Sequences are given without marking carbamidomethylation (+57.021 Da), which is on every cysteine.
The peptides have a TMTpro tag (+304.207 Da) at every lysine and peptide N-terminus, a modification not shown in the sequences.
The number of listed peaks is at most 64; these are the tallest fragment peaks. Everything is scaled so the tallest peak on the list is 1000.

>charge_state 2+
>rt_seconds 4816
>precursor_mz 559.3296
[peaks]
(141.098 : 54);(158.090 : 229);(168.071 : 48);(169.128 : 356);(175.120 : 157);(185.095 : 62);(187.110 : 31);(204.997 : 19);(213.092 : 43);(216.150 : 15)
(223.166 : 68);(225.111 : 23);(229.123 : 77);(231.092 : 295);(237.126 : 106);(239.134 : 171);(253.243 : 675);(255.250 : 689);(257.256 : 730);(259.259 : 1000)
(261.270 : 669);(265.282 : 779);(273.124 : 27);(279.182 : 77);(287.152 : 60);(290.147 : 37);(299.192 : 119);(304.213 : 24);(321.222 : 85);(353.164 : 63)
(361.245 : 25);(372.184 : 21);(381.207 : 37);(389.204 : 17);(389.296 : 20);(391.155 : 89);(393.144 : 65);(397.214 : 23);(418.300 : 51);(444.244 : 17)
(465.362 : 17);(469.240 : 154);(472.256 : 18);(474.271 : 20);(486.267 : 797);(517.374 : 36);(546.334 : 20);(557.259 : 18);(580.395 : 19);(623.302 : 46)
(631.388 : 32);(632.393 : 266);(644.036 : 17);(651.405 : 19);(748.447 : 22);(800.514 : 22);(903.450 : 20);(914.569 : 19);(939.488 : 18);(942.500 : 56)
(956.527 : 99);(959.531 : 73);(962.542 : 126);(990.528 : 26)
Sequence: LVDPVDR - fairly confident, 95%
Theoretical neutral mass: 1116.6464 Da; Explained intensity: 19%; Bonds covered: 5 of 6; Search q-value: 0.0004; Precursor neutral mass: 1116.645 Da
Assigned peaks: y1-NH3 158.090; y1 175.120; y2-NH3 273.124; y2 290.147; y3-NH3 372.184; b1 418.300; y4-NH3 469.240; y4 486.267; b2 517.374; b3 632.393

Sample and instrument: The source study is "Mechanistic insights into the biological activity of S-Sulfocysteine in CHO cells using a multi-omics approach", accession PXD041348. The sample is from Cricetulus griseus. Experimental condition: run type: fraction series; strain: CHO-K1 GS; material: cells; extract: tryptic peptides, high pH reversed-phase fraction; fraction: fraction 1. Peptides were produced with trypsin as the protease. MS instrument: timsTOF Pro.